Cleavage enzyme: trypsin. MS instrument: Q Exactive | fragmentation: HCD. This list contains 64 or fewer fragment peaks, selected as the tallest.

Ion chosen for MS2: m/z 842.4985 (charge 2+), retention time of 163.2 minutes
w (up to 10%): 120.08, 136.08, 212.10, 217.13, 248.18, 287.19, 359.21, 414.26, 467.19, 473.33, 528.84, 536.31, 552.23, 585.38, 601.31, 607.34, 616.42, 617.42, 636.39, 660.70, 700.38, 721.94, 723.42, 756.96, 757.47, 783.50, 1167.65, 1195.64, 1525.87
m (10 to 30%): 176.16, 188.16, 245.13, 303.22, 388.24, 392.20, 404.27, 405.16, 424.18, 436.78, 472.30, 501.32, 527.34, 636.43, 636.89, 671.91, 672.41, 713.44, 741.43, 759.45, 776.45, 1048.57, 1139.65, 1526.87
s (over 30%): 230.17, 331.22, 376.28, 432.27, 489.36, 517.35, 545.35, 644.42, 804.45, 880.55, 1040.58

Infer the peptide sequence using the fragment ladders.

The precursor, m/z 842.4985 with charge state 2+, has neutral mass 1682.982 Da.

Take water plus a proton (19.018) as the start and read the y series from the C-terminus:
y1 376.28: +357.26 = K(+229.16)
y2 489.36: +113.08 = L/I
y3 636.43: +147.07 = F
y4 783.50: +147.07 = F
y5 880.55: +97.05 = P
y6 1040.58: +160.03 = C(+57.02)
y7 1139.65: +99.07 = V
What is left from the last y ion to MH+: 544.34 = an unread stretch

b series from the N-terminal end, starting value H+ (1.007):
b1 331.22: +330.21 = T with the terminal +229.16
b2 432.27: +101.05 = T
b3 545.35: +113.08 = L/I
b4 644.42: +99.07 = V
b5 804.45: +160.03 = C(+57.02)
b7 1048.57: +244.12 = a gap that fits F + P, or L/I + M (order open)
b8 1195.64: +147.07 = F
Whole peptide (MH+, less water) minus the last b ion: 470.34 = a gap that fits K(+229.16) + L/I (order open)

The matching peptide is (tmt)-TTIVC(cam)PFFIK(tmt); 1682.984 Da is its calculated mass. The ladders do not distinguish L from I.

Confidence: secure
Matched peaks: 120.08 is immonium F; 217.13 is internal-PF-CO; 230.17 is tag ion; 245.13 is internal-PF; 303.22 is a(1)+; 331.22 is b(1)+; 376.28 is y(1)+; 392.20 is internal-PFF; 404.27 is a(2)+; 405.16 is internal-C(cam)PF; 414.26 is b(2)-H2O+; 432.27 is b(2)+; 489.36 is y(2)+; 517.35 is a(3)+; 527.34 is b(3)-H2O+; 545.35 is b(3)+; 552.23 is internal-C(cam)PFF; 616.42 is a(4)+; 636.43 is y(3)+; 644.42 is b(4)+; 776.45 is a(5)+; 783.50 is y(4)+; 804.45 is b(5)+; 880.55 is y(5)+; 1040.58 is y(6)+; 1048.57 is b(7)+; 1139.65 is y(7)+; 1167.65 is a(8)+; 1195.64 is b(8)+